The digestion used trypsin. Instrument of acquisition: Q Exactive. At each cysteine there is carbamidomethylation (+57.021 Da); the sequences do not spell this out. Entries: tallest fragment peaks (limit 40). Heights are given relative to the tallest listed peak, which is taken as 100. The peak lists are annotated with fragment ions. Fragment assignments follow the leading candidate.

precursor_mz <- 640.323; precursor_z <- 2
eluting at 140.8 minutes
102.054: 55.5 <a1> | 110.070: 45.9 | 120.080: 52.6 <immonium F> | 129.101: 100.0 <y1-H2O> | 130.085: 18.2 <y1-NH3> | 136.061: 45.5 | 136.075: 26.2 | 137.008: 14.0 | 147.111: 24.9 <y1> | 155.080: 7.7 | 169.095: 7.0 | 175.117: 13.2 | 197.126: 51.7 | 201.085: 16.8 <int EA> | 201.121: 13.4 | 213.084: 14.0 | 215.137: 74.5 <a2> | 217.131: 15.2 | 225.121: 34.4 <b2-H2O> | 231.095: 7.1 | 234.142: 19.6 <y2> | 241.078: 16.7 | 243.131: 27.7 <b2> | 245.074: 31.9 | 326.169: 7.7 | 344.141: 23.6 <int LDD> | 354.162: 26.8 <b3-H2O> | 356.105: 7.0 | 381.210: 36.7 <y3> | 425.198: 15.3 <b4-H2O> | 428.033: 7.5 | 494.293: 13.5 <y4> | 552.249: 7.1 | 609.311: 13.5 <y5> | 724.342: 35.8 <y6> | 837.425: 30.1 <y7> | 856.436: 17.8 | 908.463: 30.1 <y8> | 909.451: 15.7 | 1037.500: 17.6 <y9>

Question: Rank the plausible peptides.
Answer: ELEALDDIFSK (prob. 99%)

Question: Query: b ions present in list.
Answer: b2.

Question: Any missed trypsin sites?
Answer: No, none.